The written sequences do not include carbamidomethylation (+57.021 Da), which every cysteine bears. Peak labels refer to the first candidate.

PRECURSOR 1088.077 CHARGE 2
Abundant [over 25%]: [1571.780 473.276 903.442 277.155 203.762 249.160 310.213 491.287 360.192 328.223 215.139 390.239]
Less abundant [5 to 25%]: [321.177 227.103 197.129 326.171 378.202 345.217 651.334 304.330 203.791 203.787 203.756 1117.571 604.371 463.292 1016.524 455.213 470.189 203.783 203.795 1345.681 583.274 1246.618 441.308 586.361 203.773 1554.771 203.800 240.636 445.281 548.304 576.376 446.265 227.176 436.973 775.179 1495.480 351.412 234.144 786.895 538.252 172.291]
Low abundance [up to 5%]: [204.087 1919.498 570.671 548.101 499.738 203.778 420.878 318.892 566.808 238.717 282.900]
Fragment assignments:
- y2+, 234.144
- y3+, 321.177
- y5+, 548.304
- y8+, 903.442
- y9+, 1016.524
- y10+, 1117.571
- y11+, 1246.618
- y12+, 1345.681
- y14+, 1571.780
- b2+, 277.155
- b3+, 390.239
- b4+, 491.287
- b5+, 604.371
- b4-H2O+, 473.276
- b5-H2O+, 586.361
- a2+, 249.160
- a4+, 463.292
- a5+, 576.376
- int IT-H2O, 197.129
- int IT, 215.139
- int PE, 227.103
- int ITL-H2O, 310.213
- int PEV, 326.171
- int ITL, 328.223
- int YIT-H2O, 360.192
- int YIT, 378.202
- int PEVE, 455.213
- int PEEN, 470.189
- int PEENI, 583.274
Best candidate: IYITLPEVETLPEENISSK
How sure: near certain
Modified residues: none
Calculated mass: 2174.1358 Da
Share of listed intensity explained: 73%
Backbone bonds with an ion: 12 of 18
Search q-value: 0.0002
Neutral mass: 2174.139 Da
Residues the ladder does not order: I1-Y2, P6-E7, P12-E14, N15-I16, S18-K19

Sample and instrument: The protease here was trypsin. The mass spectrometer was Q Exactive.